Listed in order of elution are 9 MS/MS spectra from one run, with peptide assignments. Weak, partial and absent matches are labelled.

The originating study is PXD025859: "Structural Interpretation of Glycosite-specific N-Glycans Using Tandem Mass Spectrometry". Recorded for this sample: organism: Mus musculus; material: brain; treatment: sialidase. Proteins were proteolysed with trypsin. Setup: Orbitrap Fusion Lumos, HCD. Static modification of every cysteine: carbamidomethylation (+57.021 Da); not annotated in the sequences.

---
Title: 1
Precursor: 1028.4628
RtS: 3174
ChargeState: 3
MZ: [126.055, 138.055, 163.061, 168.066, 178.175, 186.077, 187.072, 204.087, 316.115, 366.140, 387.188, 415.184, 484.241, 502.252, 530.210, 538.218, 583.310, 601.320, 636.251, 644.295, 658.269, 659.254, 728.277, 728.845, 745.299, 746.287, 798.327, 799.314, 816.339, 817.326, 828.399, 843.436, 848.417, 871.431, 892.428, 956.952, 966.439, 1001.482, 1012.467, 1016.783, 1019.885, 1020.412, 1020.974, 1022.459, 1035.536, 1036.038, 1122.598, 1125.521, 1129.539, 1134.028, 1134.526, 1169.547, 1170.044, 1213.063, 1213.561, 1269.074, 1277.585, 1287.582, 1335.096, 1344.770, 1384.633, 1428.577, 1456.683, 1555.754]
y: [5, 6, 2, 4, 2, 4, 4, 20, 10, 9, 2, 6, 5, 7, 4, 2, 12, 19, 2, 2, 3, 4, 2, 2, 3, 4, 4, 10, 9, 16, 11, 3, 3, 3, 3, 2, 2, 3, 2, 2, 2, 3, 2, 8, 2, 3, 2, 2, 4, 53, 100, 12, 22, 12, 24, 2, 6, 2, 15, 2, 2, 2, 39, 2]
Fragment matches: {"b(2)": 187.072, "b(3)": 316.115, "a(4)": 387.188, "b(4)": 415.184, "b(5)": 530.210, "y(11)^2": 644.295, "b(6)": 659.254, "b(7)-H2O": 728.277, "b(7)": 746.287, "b(8)-H2O": 799.314, "b(8)": 817.326, "y(15)^2": 828.399, "y(16)^2": 892.428, "y(17)^2": 956.952, "y(26)^3": 966.439, "y(18)-NH3^2": 1012.467, "y(18)^2": 1020.974, "parent-H2O^3": 1022.459, "y(20)-NH3^2": 1125.521, "y(20)^2": 1134.028, "y(20)^2 M+1": 1134.526, "y(21)^2": 1169.547, "y(21)^2 M+1": 1170.044, "y(22)^2": 1213.063, "y(22)^2 M+1": 1213.561, "y(23)-NH3^2": 1269.074, "y(23)^2": 1277.585, "y(11)": 1287.582, "y(24)^2": 1335.096, "y(25)^2": 1384.633, "b(13)": 1428.577}
Call: GEEVDQ[Deamidated]SAPEQEQPATVSHEEEQ[Deamidated]ASTIR
Probability: 75%
Alternative assignments: GEEVDQSAPEQ[Deamidated]EQPATVSHEEEQ[Deamidated]ASTIR - 10%
Same sequence; the site is what is uncertain.
Source protein: Band 4.1-like protein 3 (Epb41l3, Q9WV92); Species: Mus musculus

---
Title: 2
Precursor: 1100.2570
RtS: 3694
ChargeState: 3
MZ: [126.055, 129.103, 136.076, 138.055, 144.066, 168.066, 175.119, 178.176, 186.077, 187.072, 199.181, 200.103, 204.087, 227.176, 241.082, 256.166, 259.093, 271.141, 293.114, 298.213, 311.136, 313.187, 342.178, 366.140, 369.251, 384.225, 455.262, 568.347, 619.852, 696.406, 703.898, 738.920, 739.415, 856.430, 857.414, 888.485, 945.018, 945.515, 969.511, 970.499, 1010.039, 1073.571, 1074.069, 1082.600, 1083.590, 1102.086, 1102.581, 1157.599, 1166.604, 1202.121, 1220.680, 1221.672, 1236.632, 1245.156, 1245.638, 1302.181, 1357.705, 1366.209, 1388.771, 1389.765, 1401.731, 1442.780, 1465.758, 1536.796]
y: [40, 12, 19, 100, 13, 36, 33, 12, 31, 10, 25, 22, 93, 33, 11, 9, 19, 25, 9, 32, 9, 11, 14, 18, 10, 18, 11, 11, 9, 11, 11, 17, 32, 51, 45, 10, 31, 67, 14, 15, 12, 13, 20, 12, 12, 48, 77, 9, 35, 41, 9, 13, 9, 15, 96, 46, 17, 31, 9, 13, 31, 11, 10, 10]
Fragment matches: {"y(1)": 175.119, "a(2)": 199.181, "int(AQ)": 200.103, "b(2)": 227.176, "int(LAA)": 256.166, "int(AAQ)": 271.141, "b(3)": 298.213, "int(AQL)": 313.187, "int(AAQA)": 342.178, "b(4)": 369.251, "int(LAAQ)": 384.225, "b(6)": 568.347, "y(11)^2": 619.852, "b(7)": 696.406, "y(13)^2": 703.898, "y(14)^2": 739.415, "y(8)": 888.485, "y(18)^2": 945.515, "y(19)^2": 1010.039, "y(21)^2": 1074.069, "y(22)^2": 1102.581, "y(23)-H2O^2": 1157.599, "y(23)^2": 1166.604, "y(24)^2": 1202.121, "y(11)-H2O": 1220.680, "y(11)-NH3": 1221.672, "y(25)-H2O^2": 1236.632, "y(25)^2": 1245.638, "y(26)^2": 1302.181, "y(27)-NH3^2": 1357.705, "y(27)^2": 1366.209, "y(13)-H2O": 1388.771, "y(13)-NH3": 1389.765, "y(28)^2": 1401.731, "y(29)^2": 1465.758, "y(31)^2": 1536.796}
Call: ILAAQAQLSAQGGAQ[Deamidated]PSVEAPAPPRPTATQ[Deamidated]LTR
Probability: 65%
Alternative assignments: ILAAQAQLSAQ[Deamidated]GGAQPSVEAPAPPRPTATQ[Deamidated]LTR - 35%
Same sequence; the site is what is uncertain.
Source protein: Mitochondrial glutamate carrier 1 (Slc25a22, Q9D6M3); Species: Mus musculus

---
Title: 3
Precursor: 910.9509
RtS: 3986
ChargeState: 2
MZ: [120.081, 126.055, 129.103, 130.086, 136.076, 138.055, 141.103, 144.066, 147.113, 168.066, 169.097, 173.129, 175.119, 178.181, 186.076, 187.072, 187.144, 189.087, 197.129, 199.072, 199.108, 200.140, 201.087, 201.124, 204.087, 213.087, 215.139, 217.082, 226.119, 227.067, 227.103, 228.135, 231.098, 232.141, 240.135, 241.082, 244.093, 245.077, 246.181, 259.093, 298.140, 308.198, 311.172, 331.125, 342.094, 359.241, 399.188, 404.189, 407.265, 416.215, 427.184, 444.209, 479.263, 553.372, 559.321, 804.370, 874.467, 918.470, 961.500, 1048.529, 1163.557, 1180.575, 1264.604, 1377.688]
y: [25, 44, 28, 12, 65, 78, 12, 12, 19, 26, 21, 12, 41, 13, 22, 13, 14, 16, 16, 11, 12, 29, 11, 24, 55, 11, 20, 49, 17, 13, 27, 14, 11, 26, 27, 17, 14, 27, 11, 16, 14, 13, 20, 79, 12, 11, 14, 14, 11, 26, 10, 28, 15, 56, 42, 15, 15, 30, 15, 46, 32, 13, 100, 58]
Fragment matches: {"y(1)": 175.119, "a(2)": 189.087, "b(2)-H2O": 199.072, "b(2)": 217.082, "b(3)": 331.125, "y(3)": 359.241, "a(4)": 416.215, "b(4)-NH3": 427.184, "b(4)": 444.209, "y(5)": 559.321, "y(8)": 874.467, "y(9)": 961.500, "y(10)": 1048.529, "y(11)": 1163.557, "y(12)": 1264.604, "y(13)": 1377.688}
Call: SQ[Deamidated]NIITDSSSLN[Deamidated]AEAIR
Probability: 98%
Chemical formula: C74H125N21O32; Theoretical neutral mass: 1819.8800 Da; Source protein: Spectrin beta chain, non-erythrocytic 1 (Sptbn1, Q62261); Species: Mus musculus

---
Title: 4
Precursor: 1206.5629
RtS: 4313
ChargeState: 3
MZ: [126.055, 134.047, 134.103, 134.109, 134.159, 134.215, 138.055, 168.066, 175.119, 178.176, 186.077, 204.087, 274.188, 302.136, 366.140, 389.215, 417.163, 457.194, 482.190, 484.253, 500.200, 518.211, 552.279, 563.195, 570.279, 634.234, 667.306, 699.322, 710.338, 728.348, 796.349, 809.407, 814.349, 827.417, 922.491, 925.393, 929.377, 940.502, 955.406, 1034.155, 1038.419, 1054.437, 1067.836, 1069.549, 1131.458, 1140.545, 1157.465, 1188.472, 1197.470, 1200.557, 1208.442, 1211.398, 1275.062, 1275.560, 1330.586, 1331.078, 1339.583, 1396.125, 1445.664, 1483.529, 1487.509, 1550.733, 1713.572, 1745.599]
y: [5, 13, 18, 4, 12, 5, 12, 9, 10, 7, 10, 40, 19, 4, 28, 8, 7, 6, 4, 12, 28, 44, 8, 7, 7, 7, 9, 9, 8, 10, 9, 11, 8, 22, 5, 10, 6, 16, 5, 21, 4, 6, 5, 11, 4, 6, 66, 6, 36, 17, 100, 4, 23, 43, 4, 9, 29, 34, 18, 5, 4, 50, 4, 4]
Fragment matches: {"b(3)": 302.136, "b(4)": 417.163, "b(5)-H2O": 500.200, "b(5)": 518.211, "b(7)-H2O": 710.338, "b(7)": 728.348, "b(8)-H2O": 809.407, "b(8)": 827.417, "b(9)-H2O": 922.491, "b(9)": 940.502, "y(9)": 1038.419, "b(10)": 1069.549, "y(10)-H2O": 1157.465, "parent-H2O^3": 1200.557, "y(24)^2": 1275.062, "y(24)^2 M+1": 1275.560, "y(25)-H2O^2": 1330.586, "y(25)-NH3^2": 1331.078, "y(25)^2": 1339.583, "y(26)^2": 1396.125, "y(27)^2": 1445.664, "y(29)^2": 1550.733}
Call: EATDTPIVIQ[Deamidated]PASATETTQLTADSHPSYHTDGFN[Deamidated]
Probability: 45%
Alternative assignments: EATDTPIVIQ[Deamidated]PASATETTQ[Deamidated]LTADSHPSYHTDGFN - 5%
Same sequence; the site is what is uncertain.

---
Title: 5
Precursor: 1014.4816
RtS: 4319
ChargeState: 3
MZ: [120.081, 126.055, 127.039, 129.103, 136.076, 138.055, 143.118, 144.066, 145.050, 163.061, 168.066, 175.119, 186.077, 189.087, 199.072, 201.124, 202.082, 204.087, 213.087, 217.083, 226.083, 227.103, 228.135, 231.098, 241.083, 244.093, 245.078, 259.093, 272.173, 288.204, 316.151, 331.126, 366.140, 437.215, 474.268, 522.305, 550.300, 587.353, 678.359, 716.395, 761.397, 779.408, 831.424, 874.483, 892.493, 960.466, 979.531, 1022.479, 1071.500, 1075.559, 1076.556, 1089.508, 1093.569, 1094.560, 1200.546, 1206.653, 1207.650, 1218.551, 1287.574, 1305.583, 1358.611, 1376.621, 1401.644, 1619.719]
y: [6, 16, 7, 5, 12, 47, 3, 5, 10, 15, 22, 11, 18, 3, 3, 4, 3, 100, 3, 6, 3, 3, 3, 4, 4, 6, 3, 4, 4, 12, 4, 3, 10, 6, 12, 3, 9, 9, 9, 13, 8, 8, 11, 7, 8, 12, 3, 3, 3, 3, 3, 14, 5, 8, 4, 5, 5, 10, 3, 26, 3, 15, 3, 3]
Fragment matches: {"a(2)": 143.118, "y(1)": 175.119, "y(2)": 288.204, "int(SEN)": 331.126, "b(4)": 437.215, "y(4)": 474.268, "a(5)": 522.305, "b(5)": 550.300, "y(5)": 587.353, "b(6)": 678.359, "y(6)": 716.395, "b(7)-H2O": 761.397, "b(7)": 779.408, "y(7)": 831.424, "b(8)-H2O": 874.483, "b(8)": 892.493, "y(8)": 960.466, "b(9)": 979.531, "y(9)-H2O": 1071.500, "b(10)-H2O": 1075.559, "b(10)-H2O M+1": 1076.556, "y(9)": 1089.508, "b(10)": 1093.569, "y(10)-H2O": 1200.546, "b(11)": 1206.653, "b(11) M+1": 1207.650, "y(10)": 1218.551, "y(11)-H2O": 1287.574, "y(11)": 1305.583, "y(12)-H2O": 1358.611, "y(12)": 1376.621, "y(14)": 1619.719}
Call: AVQ[Deamidated]HLQTISNLSENQ[Deamidated]ASEEEDELGELR
Probability: 55%
Alternative assignments: AVQ[Deamidated]HLQTISNLSEN[Deamidated]QASEEEDELGELR - 30%; AVQ[Deamidated]HLQTISNLSENQASEEEDELGELR as its M+1 isotope - 10%
Source protein: Protein phosphatase 1 regulatory subunit 1B (Ppp1r1b, Q60829); Species: Mus musculus

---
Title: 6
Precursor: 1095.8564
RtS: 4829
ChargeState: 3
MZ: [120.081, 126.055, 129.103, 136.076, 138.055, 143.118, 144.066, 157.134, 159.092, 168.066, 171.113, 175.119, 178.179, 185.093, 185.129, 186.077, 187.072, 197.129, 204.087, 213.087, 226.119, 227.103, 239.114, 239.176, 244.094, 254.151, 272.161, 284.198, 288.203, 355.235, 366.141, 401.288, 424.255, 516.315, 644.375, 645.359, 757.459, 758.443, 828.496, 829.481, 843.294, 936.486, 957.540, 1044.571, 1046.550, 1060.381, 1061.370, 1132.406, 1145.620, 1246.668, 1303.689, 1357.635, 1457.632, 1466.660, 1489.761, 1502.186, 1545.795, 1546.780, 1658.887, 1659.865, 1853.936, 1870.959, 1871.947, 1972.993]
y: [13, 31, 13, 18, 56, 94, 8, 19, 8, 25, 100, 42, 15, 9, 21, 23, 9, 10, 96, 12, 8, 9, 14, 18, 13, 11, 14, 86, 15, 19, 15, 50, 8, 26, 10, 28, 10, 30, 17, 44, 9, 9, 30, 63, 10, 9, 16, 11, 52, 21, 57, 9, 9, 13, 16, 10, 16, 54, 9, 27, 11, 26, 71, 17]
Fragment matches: {"a(2)": 143.118, "int(LA-CO)": 157.134, "b(2)": 171.113, "y(1)": 175.119, "int(PD-CO)": 185.093, "int(LA)": 185.129, "int(GQ[Deamidated])": 187.072, "int(PD)": 213.087, "int(HT)": 239.114, "int(NE)": 244.094, "int(LAS-H2O)": 254.151, "int(LAS)": 272.161, "b(3)": 284.198, "y(2)": 288.203, "b(4)": 355.235, "y(3)": 401.288, "b(5)-H2O": 424.255, "y(4)": 516.315, "y(5)": 645.359, "y(6)": 758.443, "y(7)": 829.481, "y(8)": 957.540, "y(9)": 1044.571, "y(10)": 1145.620, "y(11)": 1246.668, "y(12)": 1303.689, "y(14)": 1489.761, "y(15)": 1546.780, "y(16)": 1659.865, "y(18)-H2O": 1853.936, "y(18)": 1871.947, "y(19)": 1972.993}
Call: AVLASMDNENMHTPDIGGQ[Deamidated]GTTSQAIQ[Deamidated]DIIR
Probability: 90%
Alternative assignments: AVLASMDNENMHTPDIGGQ[Deamidated]GTTSQ[Deamidated]AIQDIIR - 5%
Same sequence; the site is what is uncertain.
Chemical formula: C135H221N39O52S2; Theoretical neutral mass: 3284.5289 Da; Source protein: Isocitrate dehydrogenase [NAD] subunit gamma 1, mitochondrial (Idh3g, P70404); Species: Mus musculus

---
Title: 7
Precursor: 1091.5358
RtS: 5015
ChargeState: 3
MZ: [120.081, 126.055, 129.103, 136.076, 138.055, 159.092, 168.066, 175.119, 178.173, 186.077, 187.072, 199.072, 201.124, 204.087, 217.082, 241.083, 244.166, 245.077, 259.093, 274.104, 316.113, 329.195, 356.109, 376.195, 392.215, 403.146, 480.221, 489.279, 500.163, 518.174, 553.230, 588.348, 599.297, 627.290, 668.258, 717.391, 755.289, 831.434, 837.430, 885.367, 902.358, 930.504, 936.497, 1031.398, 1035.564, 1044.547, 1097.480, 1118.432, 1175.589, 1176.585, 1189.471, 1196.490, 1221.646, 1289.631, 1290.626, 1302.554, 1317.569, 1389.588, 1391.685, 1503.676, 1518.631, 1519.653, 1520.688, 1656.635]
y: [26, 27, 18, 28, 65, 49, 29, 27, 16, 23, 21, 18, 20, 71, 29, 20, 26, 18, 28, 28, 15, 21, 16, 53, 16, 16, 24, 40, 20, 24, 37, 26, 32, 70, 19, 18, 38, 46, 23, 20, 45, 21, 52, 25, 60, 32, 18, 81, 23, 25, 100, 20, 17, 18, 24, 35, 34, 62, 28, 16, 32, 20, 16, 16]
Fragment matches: {"immonium F": 120.081, "immonium W": 159.092, "y(1)": 175.119, "y(3)": 376.195, "b(4)": 480.221, "y(4)": 489.279, "y(5)": 588.348, "a(5)": 599.297, "b(5)": 627.290, "y(6)": 717.391, "y(7)": 831.434, "b(7)": 837.430, "y(8)": 930.504, "b(8)": 936.497, "b(9)": 1035.564, "y(9)": 1044.547, "y(10)": 1175.589, "y(10) M+1": 1176.585, "b(10)": 1221.646, "y(11)": 1290.626}
Call: LNDHFPLVVWQTGSGTQTN[Deamidated]MNVNEVISNR as its M+1 isotope
Probability: 60%
Alternative assignments: LNDHFPLVVWQTGSGTQ[Deamidated]TN[Deamidated]MNVNEVISNR - 10%; LNDHFPLVVWQTGSGTQ[Deamidated]TNMNVNEVISNR as its M+1 isotope - 10%
Deamidation and a 13C precursor both add about 1 Da.

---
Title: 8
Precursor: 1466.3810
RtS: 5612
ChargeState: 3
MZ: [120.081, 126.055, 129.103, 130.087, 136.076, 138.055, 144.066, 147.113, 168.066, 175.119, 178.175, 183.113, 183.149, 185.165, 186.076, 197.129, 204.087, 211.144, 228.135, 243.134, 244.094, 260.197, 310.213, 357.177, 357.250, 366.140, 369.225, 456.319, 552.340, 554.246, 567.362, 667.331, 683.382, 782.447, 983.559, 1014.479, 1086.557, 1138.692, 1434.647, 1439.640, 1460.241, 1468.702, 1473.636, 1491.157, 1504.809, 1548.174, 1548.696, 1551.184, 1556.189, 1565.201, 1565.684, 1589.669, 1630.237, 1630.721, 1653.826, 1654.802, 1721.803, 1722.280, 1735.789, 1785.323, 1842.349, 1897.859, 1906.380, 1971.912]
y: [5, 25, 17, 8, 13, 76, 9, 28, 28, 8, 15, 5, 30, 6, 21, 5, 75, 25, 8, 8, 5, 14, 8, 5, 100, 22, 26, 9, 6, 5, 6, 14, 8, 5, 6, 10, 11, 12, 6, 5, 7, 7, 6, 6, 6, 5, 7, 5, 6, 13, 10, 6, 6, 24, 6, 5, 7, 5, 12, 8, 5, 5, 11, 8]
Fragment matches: {"immonium F": 120.081, "y(1)-H2O": 129.103, "y(1)-NH3": 130.087, "immonium Y": 136.076, "y(1)": 147.113, "b(2)": 228.135, "y(2)": 260.197, "int(PIV)": 310.213, "b(3)": 357.177, "y(3)": 357.250, "y(4)": 456.319, "int(PIVLE)": 552.340, "int(PIVLEM)": 683.382, "b(10)": 1086.557, "y(10)": 1138.692, "b(27)^2": 1491.157, "b(28)-NH3^2": 1556.189}
Call: LNQ[Deamidated]ATVTSNRPGLFYGQ[Deamidated]CSEICGSNHSFMPIVLEMVPLK
Probability: 25%
Alternative assignments: LNQ[Deamidated]ATVTSNRPGLFYGQCSEICGSN[Deamidated]HSFMPIVLEMVPLK - 20%; LNQ[Deamidated]ATVTSN[Deamidated]RPGLFYGQCSEICGSNHSFMPIVLEMVPLK - 5%
Same sequence; the site is what is uncertain.

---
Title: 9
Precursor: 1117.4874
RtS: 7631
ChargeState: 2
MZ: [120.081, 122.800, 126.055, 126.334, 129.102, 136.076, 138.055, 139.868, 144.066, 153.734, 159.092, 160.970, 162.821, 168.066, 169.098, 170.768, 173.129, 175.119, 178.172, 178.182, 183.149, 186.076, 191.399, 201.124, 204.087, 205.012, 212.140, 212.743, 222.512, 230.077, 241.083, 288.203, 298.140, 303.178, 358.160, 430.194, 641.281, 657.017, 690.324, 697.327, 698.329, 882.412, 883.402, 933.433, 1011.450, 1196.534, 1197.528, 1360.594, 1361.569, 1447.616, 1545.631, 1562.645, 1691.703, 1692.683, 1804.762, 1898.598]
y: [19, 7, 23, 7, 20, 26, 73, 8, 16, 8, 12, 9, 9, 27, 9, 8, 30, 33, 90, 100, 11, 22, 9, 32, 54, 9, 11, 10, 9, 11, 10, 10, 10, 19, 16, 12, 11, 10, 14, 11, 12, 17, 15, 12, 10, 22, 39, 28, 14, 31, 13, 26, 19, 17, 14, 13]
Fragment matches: {"immonium Y": 136.076, "immonium W": 159.092, "a(2)": 173.129, "y(1)": 175.119, "b(2)": 201.124, "b(3)-NH3": 298.140, "y(2)": 303.178, "int(DLE)": 358.160, "b(4)": 430.194, "y(6)": 882.412, "y(7)": 1011.450, "y(9)": 1197.528, "y(10)": 1360.594, "y(11)": 1447.616, "y(12)": 1562.645, "y(14)": 1804.762}
Call: TVNDLEDSYGQ[Deamidated]Q[Deamidated]WTYEQR
Probability: 55%
Alternative assignments: TVNDLEDSYGQ[Deamidated]QWTYEQ[Deamidated]R - 40%
Same sequence; the site is what is uncertain.